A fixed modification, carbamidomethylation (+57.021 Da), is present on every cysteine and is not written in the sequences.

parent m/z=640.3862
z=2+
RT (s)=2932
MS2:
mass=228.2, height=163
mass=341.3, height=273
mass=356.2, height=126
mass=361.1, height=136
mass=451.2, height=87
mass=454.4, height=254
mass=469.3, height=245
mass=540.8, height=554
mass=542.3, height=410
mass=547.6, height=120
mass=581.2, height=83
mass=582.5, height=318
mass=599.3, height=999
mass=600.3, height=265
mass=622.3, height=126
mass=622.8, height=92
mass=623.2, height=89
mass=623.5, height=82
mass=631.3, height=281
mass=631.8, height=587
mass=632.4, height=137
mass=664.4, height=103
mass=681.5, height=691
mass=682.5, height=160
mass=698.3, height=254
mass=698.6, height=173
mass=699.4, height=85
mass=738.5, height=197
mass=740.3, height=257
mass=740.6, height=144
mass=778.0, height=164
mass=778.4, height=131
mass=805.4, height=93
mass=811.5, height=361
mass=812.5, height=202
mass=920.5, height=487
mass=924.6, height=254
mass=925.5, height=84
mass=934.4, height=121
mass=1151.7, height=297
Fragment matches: 356.2 [b3+]; 469.3 [b4+]; 542.3 [y6+]; 582.5 [b5+]; 599.3 [y7+]; 600.3 [y7+ M+1]; 631.8 [precursor-H2O++]; 664.4 [b6-NH3+]; 681.5 [b6+]; 682.5 [b6+ M+1]; 738.5 [b7+]; 811.5 [y9+]; 812.5 [y9+ M+1]; 924.6 [y10+]; 925.5 [y10+ M+1]; 1151.7 [y12+]
Candidates, best first: {"KNIILVGPPGSGK": 0.99}
PTMs: none
Calculated monoisotopic mass: 1278.7660 Da
Error: -6.3 ppm
Intensity explained: 55%
Bonds covered: 6 of 12
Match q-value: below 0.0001

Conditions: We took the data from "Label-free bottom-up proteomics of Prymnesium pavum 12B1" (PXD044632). In terms of species, the sample is from Prymnesium parvum. Experimental condition: strain: 12B1; material: lyophilized cell pellet; extract: tryptic peptides (urea/SDS lysate). Proteins were cut into peptides with trypsin. Instrument and fragmentation method: Orbitrap Fusion, CID. Fragment m/z values are accurate only to about 0.5.